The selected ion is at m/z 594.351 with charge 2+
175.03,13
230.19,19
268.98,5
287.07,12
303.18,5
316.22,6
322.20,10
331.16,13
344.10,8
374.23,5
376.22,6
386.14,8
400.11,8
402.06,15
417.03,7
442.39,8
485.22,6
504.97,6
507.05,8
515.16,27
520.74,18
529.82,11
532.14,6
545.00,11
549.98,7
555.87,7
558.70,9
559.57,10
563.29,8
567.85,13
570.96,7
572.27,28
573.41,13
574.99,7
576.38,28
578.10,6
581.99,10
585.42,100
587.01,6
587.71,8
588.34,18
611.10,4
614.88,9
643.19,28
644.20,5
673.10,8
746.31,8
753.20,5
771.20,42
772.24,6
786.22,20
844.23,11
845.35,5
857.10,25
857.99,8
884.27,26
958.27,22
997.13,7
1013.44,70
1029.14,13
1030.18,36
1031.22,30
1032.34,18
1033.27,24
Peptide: [TMT6plex]-TALQQLER
Assignment confidence: confident, 99%
Molecular formula: C48[13C]4H91N14[15N]O16 | Theoretical neutral mass: 1186.6873 Da | Backbone bonds with an ion: 7 of 7 | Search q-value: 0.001 | Protein: Dual specificity calcium/calmodulin-dependent 3',5'-cyclic nucleotide phosphodiesterase 1B (Pde1b, Q01065) | Precursor neutral mass: 1186.687 Da | Residues the ladder does not order: none
Interpreted peaks: 175.03 y1+ +R, 417.03 y3+ +LE, 545.00 y4+ +Q, 673.10 y5+ +Q, 786.22 y6+ +L, 857.10 y7+ +A, 331.16 b1+ +[TMT6plex]-T, 402.06 b2+ +A, 515.16 b3+ +L, 643.19 b4+ +Q, 771.20 b5+ +Q, 884.27 b6+ +L, 1013.44 b7+ +E, 400.11 y3-NH3+, 753.20 b5-H2O+, 303.18 a1+, 374.23 a2+, 585.42 prec-H2O++, 644.20 b4+ iso1, 772.24 b5+ iso1, 857.99 y7+ iso1

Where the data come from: Origin (species): Mus musculus. The digestion used trypsin. Fragment ions were generated by CID. The fragment scans are low resolution (about ±0.5 m/z).